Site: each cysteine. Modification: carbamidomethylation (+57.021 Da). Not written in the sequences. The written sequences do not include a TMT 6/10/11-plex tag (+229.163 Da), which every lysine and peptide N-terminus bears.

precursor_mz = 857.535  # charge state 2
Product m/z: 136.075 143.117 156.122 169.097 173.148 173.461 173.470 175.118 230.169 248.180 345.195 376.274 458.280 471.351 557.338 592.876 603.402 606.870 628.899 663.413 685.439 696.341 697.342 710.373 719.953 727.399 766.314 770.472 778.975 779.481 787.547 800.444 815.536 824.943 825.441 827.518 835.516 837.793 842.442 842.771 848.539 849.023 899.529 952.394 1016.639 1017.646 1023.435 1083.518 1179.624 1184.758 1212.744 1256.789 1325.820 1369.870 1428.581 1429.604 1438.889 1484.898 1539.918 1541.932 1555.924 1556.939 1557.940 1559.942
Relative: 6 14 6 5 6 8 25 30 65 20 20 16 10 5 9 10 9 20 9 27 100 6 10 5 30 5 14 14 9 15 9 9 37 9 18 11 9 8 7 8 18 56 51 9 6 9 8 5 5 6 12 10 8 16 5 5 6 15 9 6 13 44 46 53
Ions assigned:
mz,ion
685.44,y10²⁺
230.17,tag ion
849.02,precursor-NH3²⁺
899.53,y8
815.54,b3
719.95,b9²⁺
175.12,y1
663.41,b8²⁺
606.87,b7²⁺
345.20,b1
1369.87,y10
770.47,b10²⁺
1212.74,b7
1256.79,y9
458.28,b2
557.34,b6²⁺
787.55,a3
628.90,y9²⁺
1325.82,b8
1438.89,b9
471.35,internal-IK
Possible peptides: {"DIKPSNVLLTR": 0.99}
Modifications: only the fixed ones | Chemical formula: C71[13C]8H138N18[15N]2O21 | Intensity explained: 51% | Bond coverage: 8 of 10 | Protein's organism: Chaetomium thermophilum | Stretches of unproven order: P4-N6

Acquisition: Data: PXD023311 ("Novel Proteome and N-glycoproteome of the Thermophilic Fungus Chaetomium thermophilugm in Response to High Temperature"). In terms of species, the sample is from Thermochaetoides thermophila. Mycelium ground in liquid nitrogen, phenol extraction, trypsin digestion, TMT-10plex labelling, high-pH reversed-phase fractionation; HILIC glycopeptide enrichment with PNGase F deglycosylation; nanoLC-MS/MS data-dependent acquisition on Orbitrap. Conditions of this sample: strain: CGMCC 3.17990; material: mycelium; medium: CCM medium; time: 3 days growth; temperature: 30, 50 and 55 °C mixed in one TMT set; fraction: 5. Protein cleavage by trypsin. MS instrument: Q Exactive Plus | fragmentation: HCD.